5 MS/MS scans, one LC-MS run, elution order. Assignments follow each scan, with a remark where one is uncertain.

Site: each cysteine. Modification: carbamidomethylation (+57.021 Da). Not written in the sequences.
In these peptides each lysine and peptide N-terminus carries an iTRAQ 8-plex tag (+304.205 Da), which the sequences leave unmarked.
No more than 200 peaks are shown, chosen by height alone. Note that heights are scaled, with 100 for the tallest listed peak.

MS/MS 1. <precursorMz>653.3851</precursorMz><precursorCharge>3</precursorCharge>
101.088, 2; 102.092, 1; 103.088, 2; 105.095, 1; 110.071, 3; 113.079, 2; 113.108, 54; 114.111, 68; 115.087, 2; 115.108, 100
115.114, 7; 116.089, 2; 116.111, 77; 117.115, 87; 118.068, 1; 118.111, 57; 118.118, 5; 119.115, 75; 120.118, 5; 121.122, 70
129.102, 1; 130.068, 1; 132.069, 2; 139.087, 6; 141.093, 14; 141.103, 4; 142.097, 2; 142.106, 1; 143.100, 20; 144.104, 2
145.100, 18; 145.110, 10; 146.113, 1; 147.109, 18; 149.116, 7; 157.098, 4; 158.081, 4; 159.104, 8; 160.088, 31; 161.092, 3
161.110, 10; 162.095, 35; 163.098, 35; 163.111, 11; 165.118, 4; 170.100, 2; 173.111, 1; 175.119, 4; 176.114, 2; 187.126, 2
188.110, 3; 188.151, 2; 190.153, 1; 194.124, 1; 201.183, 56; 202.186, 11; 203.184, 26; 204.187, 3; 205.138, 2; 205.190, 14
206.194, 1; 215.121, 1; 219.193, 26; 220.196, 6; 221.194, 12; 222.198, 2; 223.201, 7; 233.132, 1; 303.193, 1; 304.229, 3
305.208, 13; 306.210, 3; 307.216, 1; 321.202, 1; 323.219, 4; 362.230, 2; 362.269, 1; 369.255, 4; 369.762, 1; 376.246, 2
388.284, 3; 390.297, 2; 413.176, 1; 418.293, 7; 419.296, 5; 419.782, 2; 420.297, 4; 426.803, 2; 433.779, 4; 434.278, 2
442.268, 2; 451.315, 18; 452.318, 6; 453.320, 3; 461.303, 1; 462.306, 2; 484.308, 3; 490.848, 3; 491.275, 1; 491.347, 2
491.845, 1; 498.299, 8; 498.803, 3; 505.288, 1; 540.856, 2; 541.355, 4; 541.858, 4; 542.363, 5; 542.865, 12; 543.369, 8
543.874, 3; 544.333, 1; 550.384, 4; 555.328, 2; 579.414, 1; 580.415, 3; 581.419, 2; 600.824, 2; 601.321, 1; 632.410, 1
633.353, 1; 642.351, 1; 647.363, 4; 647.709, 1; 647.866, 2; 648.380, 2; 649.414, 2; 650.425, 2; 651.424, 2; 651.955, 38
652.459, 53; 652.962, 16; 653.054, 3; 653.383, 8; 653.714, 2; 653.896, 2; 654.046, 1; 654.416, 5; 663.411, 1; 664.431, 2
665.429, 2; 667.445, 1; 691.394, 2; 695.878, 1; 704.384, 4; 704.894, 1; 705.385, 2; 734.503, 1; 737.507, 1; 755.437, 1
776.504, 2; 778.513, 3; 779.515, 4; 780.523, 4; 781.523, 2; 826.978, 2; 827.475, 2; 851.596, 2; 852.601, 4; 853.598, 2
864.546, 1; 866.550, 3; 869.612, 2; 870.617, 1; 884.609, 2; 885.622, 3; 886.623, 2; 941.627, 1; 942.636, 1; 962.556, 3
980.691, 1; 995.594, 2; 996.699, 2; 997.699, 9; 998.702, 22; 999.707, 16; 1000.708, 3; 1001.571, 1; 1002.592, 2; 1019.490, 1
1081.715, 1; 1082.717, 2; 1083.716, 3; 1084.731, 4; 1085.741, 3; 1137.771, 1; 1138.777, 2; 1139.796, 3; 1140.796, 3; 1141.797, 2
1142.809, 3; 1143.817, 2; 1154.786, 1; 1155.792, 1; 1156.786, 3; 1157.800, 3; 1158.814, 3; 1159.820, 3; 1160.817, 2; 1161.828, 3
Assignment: KEEPSNNVK with an M+1 precursor, 55%
Ions assigned:
- 451.315: y1+
- 550.384: y2+
- 664.431: y3+
- 962.556: y6+
- 737.507: b1+
- 369.255: b1++
- 866.550: b2+
- 433.779: b2++
- 995.594: b3+
- 498.299: b3++
- 647.363: b6++
- 704.384: b7++
- 653.054: precursor+++
- 305.208: whole tag
- 113.108: reporter
- 114.111: reporter
- 115.108: reporter
- 115.114: reporter
- 116.111: reporter
- 117.115: reporter
- 118.111: reporter
- 118.118: reporter
- 119.115: reporter
- 120.118: reporter
- 121.122: reporter
- 306.210: whole tag isotope
- 307.216: whole tag 2nd isotope
- 434.278: b2++ isotope
- 452.318: y1+ isotope
- 453.320: y1+ 2nd isotope
- 498.803: b3++ isotope
- 647.866: b6++ isotope
- 653.383: precursor+++ isotope
- 653.714: precursor+++ 2nd isotope
- 654.046: precursor+++ 3rd isotope
- 665.429: y3+ isotope

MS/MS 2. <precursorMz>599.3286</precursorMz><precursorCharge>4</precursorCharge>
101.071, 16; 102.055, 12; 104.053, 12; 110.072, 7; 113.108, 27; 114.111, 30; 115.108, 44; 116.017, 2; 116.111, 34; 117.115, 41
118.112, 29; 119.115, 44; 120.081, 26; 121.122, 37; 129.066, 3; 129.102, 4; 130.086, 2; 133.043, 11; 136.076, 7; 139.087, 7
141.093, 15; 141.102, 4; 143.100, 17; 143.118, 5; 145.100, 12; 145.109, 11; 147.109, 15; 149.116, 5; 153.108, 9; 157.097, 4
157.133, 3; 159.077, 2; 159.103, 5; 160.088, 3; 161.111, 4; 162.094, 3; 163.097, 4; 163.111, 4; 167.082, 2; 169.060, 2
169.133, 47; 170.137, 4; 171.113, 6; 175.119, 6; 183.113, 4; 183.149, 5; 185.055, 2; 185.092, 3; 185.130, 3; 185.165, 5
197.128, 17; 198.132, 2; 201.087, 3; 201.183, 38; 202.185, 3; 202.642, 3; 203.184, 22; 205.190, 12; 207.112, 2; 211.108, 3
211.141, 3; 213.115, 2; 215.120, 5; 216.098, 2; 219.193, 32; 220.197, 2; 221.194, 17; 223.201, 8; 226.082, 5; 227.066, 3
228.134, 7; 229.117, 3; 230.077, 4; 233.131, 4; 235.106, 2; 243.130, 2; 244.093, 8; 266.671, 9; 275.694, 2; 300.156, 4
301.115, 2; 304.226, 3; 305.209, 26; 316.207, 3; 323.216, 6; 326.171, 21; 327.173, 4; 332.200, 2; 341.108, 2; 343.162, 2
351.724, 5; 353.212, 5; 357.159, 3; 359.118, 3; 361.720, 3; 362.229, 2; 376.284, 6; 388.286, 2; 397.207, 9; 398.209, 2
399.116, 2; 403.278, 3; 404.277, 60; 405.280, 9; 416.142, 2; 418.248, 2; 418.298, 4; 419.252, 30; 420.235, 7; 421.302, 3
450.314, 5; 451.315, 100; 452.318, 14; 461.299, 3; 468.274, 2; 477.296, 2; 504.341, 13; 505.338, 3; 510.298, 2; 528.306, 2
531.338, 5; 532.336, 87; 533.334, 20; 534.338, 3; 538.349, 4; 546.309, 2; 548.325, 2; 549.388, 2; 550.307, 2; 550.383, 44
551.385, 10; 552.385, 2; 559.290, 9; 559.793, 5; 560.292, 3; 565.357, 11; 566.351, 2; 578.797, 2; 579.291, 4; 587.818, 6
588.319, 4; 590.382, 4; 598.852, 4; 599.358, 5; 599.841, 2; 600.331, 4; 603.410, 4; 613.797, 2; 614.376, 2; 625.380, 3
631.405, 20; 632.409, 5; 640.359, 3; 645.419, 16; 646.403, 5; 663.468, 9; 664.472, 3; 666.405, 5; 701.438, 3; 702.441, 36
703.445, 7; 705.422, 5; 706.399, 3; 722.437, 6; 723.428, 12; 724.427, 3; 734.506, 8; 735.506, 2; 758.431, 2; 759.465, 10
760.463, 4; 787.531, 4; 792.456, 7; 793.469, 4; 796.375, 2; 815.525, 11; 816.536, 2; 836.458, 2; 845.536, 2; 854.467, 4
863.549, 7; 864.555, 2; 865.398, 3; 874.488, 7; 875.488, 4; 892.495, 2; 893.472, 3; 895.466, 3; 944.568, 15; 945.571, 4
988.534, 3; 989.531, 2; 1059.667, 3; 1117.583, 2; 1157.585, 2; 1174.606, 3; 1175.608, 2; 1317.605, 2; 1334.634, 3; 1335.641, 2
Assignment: VQVQDNEGCPVEALVK with an M+1 precursor, 99%
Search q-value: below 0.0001; Protein match: Filamin-A (FLNA, P21333)
Ions assigned:
- 451.315: y1+
- 550.383: y2+
- 275.694: y2++
- 663.468: y3+
- 734.506: y4+
- 863.549: y5+
- 1059.667: y7+
- 404.277: b1+
- 532.336: b2+
- 631.405: b3+
- 759.465: b4+
- 874.488: b5+
- 988.534: b6+
- 1117.583: b7+
- 1174.606: b8+
- 1334.634: b9+
- 845.536: y5-H2O+
- 614.376: b3-NH3+
- 1157.585: b8-NH3+
- 1317.605: b9-NH3+
- 376.284: a1+
- 504.341: a2+
- 603.410: a3+
- 300.156: int(VEA)
- 301.115: int(NEG)
- 326.171: int(PVE)
- 341.108: int(DNE-H2O)
- 343.162: int(VQD)
- 357.159: int(CPV)
- 359.118: int(DNE)
- 397.207: int(PVEA)
- 416.142: int(DNEG)
- 101.071: immonium Q
- 102.055: immonium E
- 133.043: immonium C(cam)
- 305.209: whole tag
- 113.108: reporter
- 114.111: reporter
- 115.108: reporter
- 116.111: reporter
- 117.115: reporter
- 118.112: reporter
- 119.115: reporter
- 121.122: reporter
- 327.173: int(PVE) isotope
- 398.209: int(PVEA) isotope
- 405.280: b1+ isotope
- 452.318: y1+ isotope
- 551.385: y2+ isotope
- 552.385: y2+ 2nd isotope
- 632.409: b3+ isotope
- 664.472: y3+ isotope
- 735.506: y4+ isotope
- 760.463: b4+ isotope
- 864.555: y5+ isotope
- 875.488: b5+ isotope
- 989.531: b6+ isotope
- 1175.608: b8+ isotope
- 1335.641: b9+ isotope

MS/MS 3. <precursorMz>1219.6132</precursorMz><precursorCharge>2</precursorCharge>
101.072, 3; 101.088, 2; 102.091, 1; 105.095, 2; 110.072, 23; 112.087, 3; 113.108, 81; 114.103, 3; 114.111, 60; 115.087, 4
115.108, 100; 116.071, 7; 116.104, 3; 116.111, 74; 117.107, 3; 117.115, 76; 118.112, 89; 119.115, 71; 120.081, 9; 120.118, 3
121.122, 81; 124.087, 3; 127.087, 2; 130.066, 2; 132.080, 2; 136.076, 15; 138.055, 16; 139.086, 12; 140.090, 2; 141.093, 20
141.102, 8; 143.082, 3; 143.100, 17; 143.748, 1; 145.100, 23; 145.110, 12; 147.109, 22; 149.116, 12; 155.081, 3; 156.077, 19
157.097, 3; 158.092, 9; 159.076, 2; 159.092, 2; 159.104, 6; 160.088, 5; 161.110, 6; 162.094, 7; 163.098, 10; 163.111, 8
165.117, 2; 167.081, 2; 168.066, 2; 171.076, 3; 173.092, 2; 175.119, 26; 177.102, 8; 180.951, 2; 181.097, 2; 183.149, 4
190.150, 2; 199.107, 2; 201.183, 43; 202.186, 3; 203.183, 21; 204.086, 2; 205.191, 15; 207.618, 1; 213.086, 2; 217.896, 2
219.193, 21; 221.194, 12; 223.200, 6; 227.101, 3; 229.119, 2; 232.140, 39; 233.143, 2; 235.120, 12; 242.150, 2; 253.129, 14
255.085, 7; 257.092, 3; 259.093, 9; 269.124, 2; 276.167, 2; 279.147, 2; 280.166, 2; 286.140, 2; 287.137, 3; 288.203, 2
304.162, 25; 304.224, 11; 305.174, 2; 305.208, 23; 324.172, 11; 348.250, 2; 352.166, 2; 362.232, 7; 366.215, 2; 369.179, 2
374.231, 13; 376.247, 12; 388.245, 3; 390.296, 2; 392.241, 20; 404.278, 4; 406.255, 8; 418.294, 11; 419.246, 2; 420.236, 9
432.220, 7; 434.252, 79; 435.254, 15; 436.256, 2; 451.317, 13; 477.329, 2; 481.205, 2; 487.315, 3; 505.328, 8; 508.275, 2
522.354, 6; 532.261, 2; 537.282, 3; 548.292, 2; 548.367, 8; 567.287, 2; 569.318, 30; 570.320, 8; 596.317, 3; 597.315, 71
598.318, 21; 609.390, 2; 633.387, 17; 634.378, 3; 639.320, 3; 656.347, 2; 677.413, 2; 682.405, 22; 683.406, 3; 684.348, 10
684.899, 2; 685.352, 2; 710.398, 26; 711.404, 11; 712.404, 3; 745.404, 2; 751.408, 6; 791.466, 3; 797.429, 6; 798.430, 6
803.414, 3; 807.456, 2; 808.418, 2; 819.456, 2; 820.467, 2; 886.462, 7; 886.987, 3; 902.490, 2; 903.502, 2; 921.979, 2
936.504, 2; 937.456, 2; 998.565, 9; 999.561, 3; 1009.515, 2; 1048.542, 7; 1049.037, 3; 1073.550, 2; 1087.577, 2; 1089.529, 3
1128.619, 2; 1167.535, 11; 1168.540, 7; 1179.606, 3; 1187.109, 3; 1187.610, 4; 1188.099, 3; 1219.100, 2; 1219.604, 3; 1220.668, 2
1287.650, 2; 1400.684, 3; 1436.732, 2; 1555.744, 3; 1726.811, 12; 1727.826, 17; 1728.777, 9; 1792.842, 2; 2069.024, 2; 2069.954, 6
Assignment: SLQWM(ox)AGGTFTGEALQYTR with an M+1 precursor, 75%
Ions assigned:
- 175.119: y1+
- 276.167: y2+
- 567.287: y4+
- 751.408: y6+
- 1400.684: y13+
- 392.241: b1+
- 505.328: b2+
- 633.387: b3+
- 819.456: b4+
- 158.092: y1-NH3+
- 487.315: b2-H2O+
- 1087.577: b8-CH4SO+
- 477.329: a2+
- 791.466: a4+
- 1187.109: precursor-CH4SO++
- 1219.100: precursor++
- 101.072: immonium Q
- 112.087: immonium R-NH3
- 136.076: immonium Y
- 159.092: immonium W
- 113.108: reporter
- 114.103: reporter
- 114.111: reporter
- 115.108: reporter
- 116.104: reporter
- 116.111: reporter
- 117.107: reporter
- 117.115: reporter
- 118.112: reporter
- 119.115: reporter
- 120.118: reporter
- 121.122: reporter
- 820.467: b4+ isotope
- 1187.610: precursor-CH4SO++ isotope
- 1219.604: precursor++ isotope

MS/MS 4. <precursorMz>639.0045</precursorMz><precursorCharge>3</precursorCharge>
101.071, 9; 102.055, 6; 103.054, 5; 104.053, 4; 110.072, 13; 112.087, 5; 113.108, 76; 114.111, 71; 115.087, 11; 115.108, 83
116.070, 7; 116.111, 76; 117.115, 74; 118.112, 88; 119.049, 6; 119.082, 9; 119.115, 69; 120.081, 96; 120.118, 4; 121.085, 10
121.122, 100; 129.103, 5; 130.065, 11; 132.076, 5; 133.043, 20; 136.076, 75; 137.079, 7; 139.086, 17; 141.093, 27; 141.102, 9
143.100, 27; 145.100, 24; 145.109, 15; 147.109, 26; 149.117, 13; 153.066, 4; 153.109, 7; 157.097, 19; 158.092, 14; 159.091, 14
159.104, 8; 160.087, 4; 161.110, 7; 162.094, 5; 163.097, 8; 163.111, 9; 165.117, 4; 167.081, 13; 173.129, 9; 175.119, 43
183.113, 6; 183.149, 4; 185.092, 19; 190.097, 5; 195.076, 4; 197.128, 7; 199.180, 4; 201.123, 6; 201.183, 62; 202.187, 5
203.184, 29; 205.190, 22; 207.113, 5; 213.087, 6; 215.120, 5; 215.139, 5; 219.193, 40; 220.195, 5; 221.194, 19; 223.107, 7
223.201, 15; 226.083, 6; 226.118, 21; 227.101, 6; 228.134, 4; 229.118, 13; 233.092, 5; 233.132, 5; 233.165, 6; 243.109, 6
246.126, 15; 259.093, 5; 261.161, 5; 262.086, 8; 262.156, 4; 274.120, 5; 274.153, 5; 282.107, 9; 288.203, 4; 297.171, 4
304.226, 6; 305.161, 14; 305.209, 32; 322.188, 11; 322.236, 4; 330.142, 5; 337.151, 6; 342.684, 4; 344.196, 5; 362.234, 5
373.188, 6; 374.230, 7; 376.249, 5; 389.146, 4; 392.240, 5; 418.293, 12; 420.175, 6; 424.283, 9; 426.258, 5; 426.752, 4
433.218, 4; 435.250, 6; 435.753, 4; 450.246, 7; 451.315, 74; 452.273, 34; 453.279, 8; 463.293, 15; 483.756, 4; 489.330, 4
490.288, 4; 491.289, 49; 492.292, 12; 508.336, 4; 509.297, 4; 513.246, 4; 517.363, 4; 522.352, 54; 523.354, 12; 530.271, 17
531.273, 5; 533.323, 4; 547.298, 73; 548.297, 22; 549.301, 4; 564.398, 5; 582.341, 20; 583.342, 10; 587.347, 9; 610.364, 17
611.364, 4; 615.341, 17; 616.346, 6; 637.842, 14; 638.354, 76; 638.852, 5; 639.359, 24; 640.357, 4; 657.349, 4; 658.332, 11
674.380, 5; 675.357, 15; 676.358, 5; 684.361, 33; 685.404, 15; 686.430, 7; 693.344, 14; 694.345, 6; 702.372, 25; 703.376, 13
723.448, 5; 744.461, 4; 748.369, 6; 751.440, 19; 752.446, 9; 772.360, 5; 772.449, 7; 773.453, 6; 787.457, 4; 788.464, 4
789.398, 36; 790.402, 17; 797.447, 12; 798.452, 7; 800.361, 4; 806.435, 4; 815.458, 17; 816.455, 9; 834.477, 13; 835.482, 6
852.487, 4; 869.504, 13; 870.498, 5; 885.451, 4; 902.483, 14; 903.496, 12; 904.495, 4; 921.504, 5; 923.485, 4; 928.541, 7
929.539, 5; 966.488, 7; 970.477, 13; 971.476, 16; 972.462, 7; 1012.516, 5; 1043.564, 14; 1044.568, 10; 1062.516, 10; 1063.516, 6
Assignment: WFLTCINQPQFR with an M+1 precursor, 99%
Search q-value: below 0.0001; Protein match: Elongation factor 1-gamma (EEF1G, P26641)
Ions assigned:
- 175.119: y1+
- 322.188: y2+
- 450.246: y3+
- 547.298: y4+
- 274.153: y4++
- 675.357: y5+
- 789.398: y6+
- 902.483: y7+
- 1062.516: y8+
- 491.289: b1+
- 751.440: b3+
- 852.487: b4+
- 1012.516: b5+
- 158.092: y1-NH3+
- 305.161: y2-NH3+
- 433.218: y3-NH3+
- 530.271: y4-NH3+
- 658.332: y5-NH3+
- 885.451: y7-NH3+
- 834.477: b4-H2O+
- 463.293: a1+
- 610.364: a2+
- 723.448: a3+
- 373.188: int(PQF)
- 101.071: immonium Q
- 112.087: immonium R-NH3
- 133.043: immonium C(cam)
- 159.091: immonium W
- 113.108: reporter
- 114.111: reporter
- 115.108: reporter
- 116.111: reporter
- 117.115: reporter
- 118.112: reporter
- 119.115: reporter
- 120.118: reporter
- 121.122: reporter
- 492.292: b1+ isotope
- 531.273: y4-NH3+ isotope
- 548.297: y4+ isotope
- 549.301: y4+ 2nd isotope
- 611.364: a2+ isotope
- 676.358: y5+ isotope
- 752.446: b3+ isotope
- 790.402: y6+ isotope
- 835.482: b4-H2O+ isotope
- 1063.516: y8+ isotope

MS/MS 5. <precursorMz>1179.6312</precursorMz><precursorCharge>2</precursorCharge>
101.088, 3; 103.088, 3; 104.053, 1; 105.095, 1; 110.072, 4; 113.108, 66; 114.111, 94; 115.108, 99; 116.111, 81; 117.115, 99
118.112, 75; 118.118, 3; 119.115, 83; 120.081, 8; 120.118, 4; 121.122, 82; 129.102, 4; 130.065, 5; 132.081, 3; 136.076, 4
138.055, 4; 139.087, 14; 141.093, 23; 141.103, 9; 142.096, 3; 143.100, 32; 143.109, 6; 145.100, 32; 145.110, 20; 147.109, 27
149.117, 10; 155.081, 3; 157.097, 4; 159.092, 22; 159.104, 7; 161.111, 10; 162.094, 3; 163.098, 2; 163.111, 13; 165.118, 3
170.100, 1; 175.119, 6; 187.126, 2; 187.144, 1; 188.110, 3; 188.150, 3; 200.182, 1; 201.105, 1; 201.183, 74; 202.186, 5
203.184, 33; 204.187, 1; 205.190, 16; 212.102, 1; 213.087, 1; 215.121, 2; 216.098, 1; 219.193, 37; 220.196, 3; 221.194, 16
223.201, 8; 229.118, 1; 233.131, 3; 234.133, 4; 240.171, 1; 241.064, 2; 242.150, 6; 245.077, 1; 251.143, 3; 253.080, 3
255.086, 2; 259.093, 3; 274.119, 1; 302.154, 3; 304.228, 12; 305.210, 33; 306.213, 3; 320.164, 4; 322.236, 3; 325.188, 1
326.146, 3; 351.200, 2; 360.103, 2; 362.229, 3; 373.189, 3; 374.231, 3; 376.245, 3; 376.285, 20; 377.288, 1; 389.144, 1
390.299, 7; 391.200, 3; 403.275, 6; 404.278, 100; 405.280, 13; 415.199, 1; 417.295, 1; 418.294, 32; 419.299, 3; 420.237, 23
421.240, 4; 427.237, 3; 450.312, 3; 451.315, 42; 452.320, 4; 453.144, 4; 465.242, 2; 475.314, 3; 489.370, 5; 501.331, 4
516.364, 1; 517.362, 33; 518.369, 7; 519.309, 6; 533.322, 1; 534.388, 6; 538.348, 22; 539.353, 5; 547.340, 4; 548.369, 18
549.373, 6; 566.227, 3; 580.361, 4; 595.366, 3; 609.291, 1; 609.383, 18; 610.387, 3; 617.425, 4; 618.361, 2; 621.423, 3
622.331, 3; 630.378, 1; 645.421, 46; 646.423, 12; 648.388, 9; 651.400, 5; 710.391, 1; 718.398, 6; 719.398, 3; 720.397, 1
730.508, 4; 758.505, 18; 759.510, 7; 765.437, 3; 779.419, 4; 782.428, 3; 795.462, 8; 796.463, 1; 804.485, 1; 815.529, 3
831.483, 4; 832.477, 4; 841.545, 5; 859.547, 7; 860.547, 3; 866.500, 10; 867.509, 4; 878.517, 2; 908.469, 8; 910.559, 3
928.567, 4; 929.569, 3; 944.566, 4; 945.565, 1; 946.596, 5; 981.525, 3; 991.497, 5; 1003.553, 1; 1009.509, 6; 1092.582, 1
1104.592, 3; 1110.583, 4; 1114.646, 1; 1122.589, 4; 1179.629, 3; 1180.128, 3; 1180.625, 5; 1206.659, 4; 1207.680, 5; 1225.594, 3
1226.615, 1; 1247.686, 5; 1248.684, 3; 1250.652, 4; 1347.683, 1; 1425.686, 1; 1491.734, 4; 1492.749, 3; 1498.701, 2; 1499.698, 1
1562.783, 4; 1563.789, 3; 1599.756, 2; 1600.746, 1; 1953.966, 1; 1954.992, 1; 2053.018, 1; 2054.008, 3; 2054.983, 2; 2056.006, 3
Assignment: VLQLTSWDEDAWASK with an M+1 precursor, 99%
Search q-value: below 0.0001; Protein match: Vinculin (VCL, P18206)
Ions assigned:
- 451.315: y1+
- 538.348: y2+
- 609.383: y3+
- 795.462: y4+
- 866.500: y5+
- 981.525: y6+
- 1225.594: y8+
- 1498.701: y10+
- 1599.756: y11+
- 1953.966: y14+
- 404.278: b1+
- 517.362: b2+
- 645.421: b3+
- 758.505: b4+
- 859.547: b5+
- 1247.686: b8+
- 1562.783: b11+
- 841.545: b5-H2O+
- 928.567: b6-H2O+
- 1114.646: b7-H2O+
- 376.285: a1+
- 489.370: a2+
- 617.425: a3+
- 730.508: a4+
- 360.103: int(DED)
- 389.144: int(SWD)
- 159.092: immonium W
- 305.210: whole tag
- 113.108: reporter
- 114.111: reporter
- 115.108: reporter
- 116.111: reporter
- 117.115: reporter
- 118.112: reporter
- 118.118: reporter
- 119.115: reporter
- 120.118: reporter
- 121.122: reporter
- 306.213: whole tag isotope
- 377.288: a1+ isotope
- 405.280: b1+ isotope
- 452.320: y1+ isotope
- 518.369: b2+ isotope
- 539.353: y2+ isotope
- 610.387: y3+ isotope
- 646.423: b3+ isotope
- 759.510: b4+ isotope
- 796.463: y4+ isotope
- 860.547: b5+ isotope
- 867.509: y5+ isotope
- 929.569: b6-H2O+ isotope
- 1248.684: b8+ isotope
- 1499.698: y10+ isotope
- 1563.789: b11+ isotope
- 1600.746: y11+ isotope

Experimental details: Source organism: Homo sapiens. Recorded for this sample: material: uterosacral ligament connective tissue. Proteolysis was carried out with trypsin. Measurements were performed with Q Exactive as the instrument.